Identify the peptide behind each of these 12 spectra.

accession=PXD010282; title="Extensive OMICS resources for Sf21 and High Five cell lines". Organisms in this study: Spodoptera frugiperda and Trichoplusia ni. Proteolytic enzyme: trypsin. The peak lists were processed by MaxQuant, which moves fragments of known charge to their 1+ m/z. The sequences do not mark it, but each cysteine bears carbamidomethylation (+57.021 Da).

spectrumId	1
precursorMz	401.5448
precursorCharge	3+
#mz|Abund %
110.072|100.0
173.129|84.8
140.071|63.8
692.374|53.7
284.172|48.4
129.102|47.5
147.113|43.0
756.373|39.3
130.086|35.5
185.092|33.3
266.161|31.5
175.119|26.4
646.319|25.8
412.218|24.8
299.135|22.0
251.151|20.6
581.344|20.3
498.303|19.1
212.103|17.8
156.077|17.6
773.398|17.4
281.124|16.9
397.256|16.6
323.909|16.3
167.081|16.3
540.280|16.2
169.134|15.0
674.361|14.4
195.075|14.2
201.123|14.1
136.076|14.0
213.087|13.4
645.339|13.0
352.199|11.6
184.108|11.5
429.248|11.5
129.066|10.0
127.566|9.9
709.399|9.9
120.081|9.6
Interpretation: QTSLQM[Oxidation]TLHK
Probability: 0.99
Fragment annotation: immonium H (110.07) | y1-H2O (129.10) | y1-NH3 (130.09) | y1 (147.11) | int. SL-CO (173.13) | int. SL (201.12) | b2-H2O (212.10) | b2-NH3 (213.09) | int. LH (251.15) | y2-H2O (266.16) | y2 (284.17) | b3-H2O (299.14) | int. TLH (352.20) | y3 (397.26) | b4-H2O (412.22) | y4 (498.30) | b5-H2O (540.28) | y5-CH4SO (581.34) | y5 (645.34) | y6-CH4SO (709.40) | y6-NH3 (756.37) | y6 (773.40)

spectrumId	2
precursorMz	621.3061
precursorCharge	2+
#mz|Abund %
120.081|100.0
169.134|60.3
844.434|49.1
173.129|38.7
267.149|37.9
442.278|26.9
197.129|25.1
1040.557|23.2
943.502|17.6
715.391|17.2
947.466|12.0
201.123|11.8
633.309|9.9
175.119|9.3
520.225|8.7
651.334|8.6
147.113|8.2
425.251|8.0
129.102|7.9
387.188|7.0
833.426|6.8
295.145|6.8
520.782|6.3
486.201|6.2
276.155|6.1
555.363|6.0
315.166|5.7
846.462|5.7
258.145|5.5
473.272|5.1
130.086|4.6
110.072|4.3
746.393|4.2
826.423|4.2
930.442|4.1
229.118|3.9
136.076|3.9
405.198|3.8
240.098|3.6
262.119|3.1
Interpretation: FFNSLLDEEK
Probability: 0.99
Fragment annotation: immonium F (120.08) | y1-H2O (129.10) | y1-NH3 (130.09) | y1 (147.11) | y2-H2O (258.15) | a2 (267.15) | y2 (276.16) | b2 (295.15) | int. NSL (315.17) | y3-H2O (387.19) | y3 (405.20) | y4 (520.23) | y5 (633.31) | y6 (746.39) | y7 (833.43) | y8-NH3 (930.44) | y8 (947.47)

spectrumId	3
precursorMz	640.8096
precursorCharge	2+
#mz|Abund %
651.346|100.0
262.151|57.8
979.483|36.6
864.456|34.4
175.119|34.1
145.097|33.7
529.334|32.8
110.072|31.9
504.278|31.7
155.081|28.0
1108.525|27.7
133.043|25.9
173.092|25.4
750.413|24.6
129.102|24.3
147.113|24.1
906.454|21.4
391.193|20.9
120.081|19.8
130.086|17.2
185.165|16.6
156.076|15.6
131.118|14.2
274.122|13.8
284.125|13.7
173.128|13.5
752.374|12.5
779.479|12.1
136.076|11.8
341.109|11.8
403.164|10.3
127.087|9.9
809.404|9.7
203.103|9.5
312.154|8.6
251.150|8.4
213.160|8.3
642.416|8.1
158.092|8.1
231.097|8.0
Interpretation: ATEDNVFLESR
Probability: 0.99
Fragment annotation: immonium F (120.08) | a2 (145.10) | b2-H2O (155.08) | y1-NH3 (158.09) | b2 (173.09) | y1 (175.12) | int. TE-CO (203.10) | int. TE (231.10) | y2 (262.15) | b3-H2O (284.13) | y3 (391.19) | y4 (504.28) | y5 (651.35) | y6 (750.41) | y7 (864.46) | y8 (979.48) | y9 (1108.53)

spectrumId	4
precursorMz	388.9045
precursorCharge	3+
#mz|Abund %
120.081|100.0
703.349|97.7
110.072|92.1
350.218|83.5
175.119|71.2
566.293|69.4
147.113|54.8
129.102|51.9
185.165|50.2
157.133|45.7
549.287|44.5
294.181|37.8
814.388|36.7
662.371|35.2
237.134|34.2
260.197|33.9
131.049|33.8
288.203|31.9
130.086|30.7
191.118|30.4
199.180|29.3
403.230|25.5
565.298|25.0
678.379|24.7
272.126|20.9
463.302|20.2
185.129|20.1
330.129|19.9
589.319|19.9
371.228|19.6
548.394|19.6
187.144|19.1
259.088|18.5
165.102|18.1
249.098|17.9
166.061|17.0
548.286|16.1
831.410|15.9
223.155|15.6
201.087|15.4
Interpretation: LVHILAEEIK
Probability: 0.99
Fragment annotation: immonium H (110.07) | y1-H2O (129.10) | y1-NH3 (130.09) | y1 (147.11) | a2 (185.17) | y2 (260.20) | int. AEE (330.13) | b3 (350.22) | y3-H2O (371.23) | b4 (463.30) | y5 (589.32)

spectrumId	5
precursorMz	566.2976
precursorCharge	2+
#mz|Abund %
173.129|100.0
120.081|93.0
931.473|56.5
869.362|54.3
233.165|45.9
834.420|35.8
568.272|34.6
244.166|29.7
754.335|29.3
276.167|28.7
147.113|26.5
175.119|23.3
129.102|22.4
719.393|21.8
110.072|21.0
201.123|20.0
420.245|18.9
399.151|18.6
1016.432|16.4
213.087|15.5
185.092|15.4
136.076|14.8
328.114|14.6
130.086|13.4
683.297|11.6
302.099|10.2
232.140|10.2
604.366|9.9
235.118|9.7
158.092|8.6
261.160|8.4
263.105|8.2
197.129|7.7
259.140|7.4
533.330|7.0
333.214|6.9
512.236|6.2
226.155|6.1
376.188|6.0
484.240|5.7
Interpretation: SLPDDAISSVK
Probability: 0.99
Fragment annotation: y1-H2O (129.10) | y1-NH3 (130.09) | y1 (147.11) | a2 (173.13) | b2 (201.12) | int. DDA (302.10) | int. PDD (328.11) | y3 (333.21) | int. PDDA (399.15) | y4 (420.25) | int. PDDAI (512.24) | y5 (533.33) | y6 (604.37) | y7 (719.39) | y8 (834.42) | y9 (931.47)

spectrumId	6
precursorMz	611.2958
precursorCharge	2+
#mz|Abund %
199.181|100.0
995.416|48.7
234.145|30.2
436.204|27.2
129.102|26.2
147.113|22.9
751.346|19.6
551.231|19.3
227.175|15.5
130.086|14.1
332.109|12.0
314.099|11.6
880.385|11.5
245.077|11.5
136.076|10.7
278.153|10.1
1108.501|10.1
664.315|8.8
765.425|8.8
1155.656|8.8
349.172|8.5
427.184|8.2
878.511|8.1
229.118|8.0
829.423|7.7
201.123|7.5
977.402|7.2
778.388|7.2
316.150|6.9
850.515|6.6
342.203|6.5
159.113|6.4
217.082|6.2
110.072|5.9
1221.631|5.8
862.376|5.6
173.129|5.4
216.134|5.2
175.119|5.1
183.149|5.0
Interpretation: IIDESLDSDSK
Probability: 0.99
Fragment annotation: y1-H2O (129.10) | y1-NH3 (130.09) | y1 (147.11) | int. SL-CO (173.13) | a2 (199.18) | int. SL (201.12) | y2-H2O (216.13) | int. ES (217.08) | b2 (227.18) | int. ID (229.12) | y2 (234.15) | int. DE (245.08) | int. DES-H2O (314.10) | int. SLD (316.15) | int. DES (332.11) | b3 (342.20) | y3 (349.17) | y4 (436.20) | y5 (551.23) | y6 (664.32) | y7 (751.35) | y8-H2O (862.38) | y8 (880.39) | y9-H2O (977.40) | y9 (995.42) | y10 (1108.50)

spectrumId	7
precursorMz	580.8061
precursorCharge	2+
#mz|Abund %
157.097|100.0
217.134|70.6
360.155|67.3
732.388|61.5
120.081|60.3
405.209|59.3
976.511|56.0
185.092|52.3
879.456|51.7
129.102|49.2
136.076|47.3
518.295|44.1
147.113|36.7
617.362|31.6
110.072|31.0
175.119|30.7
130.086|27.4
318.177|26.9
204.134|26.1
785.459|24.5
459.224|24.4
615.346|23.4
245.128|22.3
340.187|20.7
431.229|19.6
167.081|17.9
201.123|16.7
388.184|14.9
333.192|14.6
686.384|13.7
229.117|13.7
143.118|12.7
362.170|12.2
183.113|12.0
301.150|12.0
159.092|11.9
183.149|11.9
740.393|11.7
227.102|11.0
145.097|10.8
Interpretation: LDM[Oxidation]PELLWK
Probability: 0.90
Fragment annotation: y1-H2O (129.10) | y1-NH3 (130.09) | y1 (147.11) | immonium W (159.09) | a2 (201.12) | b2 (229.12) | y2 (333.19) | y6 (785.46)

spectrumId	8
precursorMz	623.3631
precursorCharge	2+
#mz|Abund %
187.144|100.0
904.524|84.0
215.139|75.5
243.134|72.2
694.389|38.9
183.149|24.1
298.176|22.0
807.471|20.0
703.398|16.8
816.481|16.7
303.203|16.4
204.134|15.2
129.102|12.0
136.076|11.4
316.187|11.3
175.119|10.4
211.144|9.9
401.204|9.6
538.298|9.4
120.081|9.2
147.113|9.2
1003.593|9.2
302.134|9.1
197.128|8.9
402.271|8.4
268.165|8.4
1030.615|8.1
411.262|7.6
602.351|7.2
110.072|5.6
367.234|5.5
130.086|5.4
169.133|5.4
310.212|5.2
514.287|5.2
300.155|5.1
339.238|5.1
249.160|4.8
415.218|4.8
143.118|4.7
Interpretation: LEVPLGVTVYR
Probability: 0.99
Fragment annotation: immonium Y (136.08) | int. VP-CO (169.13) | y1 (175.12) | int. PL-CO (183.15) | int. VP (197.13) | int. PL (211.14) | a2 (215.14) | b2 (243.13) | int. PLG (268.17) | int. VPL (310.21) | int. VPLG (367.23) | y4 (538.30) | y6 (694.39) | y7 (807.47) | y8 (904.52) | y9 (1003.59)

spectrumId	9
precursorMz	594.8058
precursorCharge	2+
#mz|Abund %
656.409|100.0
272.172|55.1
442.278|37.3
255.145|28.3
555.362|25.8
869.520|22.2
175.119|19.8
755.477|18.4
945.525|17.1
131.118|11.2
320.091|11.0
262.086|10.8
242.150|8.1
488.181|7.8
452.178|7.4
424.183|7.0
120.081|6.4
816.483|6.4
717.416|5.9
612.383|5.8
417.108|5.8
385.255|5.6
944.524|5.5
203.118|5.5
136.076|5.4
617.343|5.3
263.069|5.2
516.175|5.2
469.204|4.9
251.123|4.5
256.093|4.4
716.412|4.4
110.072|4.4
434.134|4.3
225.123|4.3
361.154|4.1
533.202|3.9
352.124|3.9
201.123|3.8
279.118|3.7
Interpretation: GDM[Oxidation]NVTLGIPR
Probability: 0.99
Fragment annotation: y1 (175.12) | int. VT (201.12) | y2-NH3 (255.15) | b3-CH4SO (256.09) | int. M[Oxidation]N (262.09) | int. DM[Oxidation] (263.07) | y2 (272.17) | b3 (320.09) | int. M[Oxidation]NV (361.15) | y3 (385.26) | b4-NH3 (417.11) | b4 (434.13) | y4 (442.28) | b5-CH4SO (469.20) | b5-NH3 (516.18) | b5 (533.20) | y5 (555.36) | y6 (656.41) | y7 (755.48) | y8 (869.52)

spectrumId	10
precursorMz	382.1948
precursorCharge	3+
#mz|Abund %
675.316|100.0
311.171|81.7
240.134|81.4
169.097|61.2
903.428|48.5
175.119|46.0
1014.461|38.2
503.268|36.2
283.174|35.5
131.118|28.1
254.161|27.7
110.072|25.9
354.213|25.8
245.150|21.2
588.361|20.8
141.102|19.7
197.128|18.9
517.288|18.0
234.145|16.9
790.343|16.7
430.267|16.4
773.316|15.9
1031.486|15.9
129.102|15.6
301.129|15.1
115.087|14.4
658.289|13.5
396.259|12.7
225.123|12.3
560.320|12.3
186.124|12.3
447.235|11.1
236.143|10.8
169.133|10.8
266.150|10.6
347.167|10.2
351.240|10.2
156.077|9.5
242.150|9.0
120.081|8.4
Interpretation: LQLDGDRGDR
Probability: 0.99
Fragment annotation: y1 (175.12) | b2-NH3 (225.12) | b2 (242.15) | y3 (347.17) | y4 (503.27) | y6-NH3 (658.29) | y6 (675.32) | y7-NH3 (773.32) | y7 (790.34) | y8 (903.43) | y9-NH3 (1014.46) | y9 (1031.49)

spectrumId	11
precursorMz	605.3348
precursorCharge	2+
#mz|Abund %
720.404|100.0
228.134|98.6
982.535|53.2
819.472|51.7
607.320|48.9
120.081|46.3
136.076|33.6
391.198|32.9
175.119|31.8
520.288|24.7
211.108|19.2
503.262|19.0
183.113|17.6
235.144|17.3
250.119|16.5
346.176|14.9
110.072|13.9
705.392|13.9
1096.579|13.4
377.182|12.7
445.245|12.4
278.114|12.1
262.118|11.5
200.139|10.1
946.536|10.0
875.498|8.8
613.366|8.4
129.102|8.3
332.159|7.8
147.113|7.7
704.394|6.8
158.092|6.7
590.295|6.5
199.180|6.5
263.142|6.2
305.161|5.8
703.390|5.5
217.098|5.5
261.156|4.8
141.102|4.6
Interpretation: INYVLSPTFR
Probability: 0.99
Fragment annotation: immonium F (120.08) | immonium Y (136.08) | y1-NH3 (158.09) | y1 (175.12) | a2 (200.14) | b2-NH3 (211.11) | b2 (228.13) | int. NY-CO (250.12) | int. NY (278.11) | y2-NH3 (305.16) | int. PTF (346.18) | int. NYV (377.18) | b3 (391.20) | y4-NH3 (503.26) | y4 (520.29) | y5-NH3 (590.30) | y5 (607.32) | y6 (720.40) | y7 (819.47) | y8 (982.54) | y9 (1096.58)

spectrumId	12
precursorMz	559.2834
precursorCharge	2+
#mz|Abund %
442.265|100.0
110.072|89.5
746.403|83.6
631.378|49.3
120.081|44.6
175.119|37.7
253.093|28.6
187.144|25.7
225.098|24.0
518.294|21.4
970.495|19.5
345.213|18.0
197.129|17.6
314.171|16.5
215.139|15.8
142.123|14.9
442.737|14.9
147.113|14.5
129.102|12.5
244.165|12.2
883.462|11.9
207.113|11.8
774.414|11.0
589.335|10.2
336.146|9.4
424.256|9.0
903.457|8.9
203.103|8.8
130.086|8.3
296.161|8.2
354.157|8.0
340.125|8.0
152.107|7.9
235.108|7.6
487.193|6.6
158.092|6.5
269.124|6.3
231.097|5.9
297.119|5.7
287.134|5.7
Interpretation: FSHDLTLER
Probability: 0.99
Fragment annotation: immonium H (110.07) | immonium F (120.08) | y1-NH3 (158.09) | y1 (175.12) | int. LT-CO (187.14) | int. LT-H2O (197.13) | a2 (207.11) | int. LT (215.14) | int. SH (225.10) | b2 (235.11) | int. HD (253.09) | y2-NH3 (287.13) | int. SHD (340.13) | b3-H2O (354.16) | b4 (487.19) | y4 (518.29) | y5 (631.38) | y6 (746.40) | y7 (883.46) | y8 (970.50)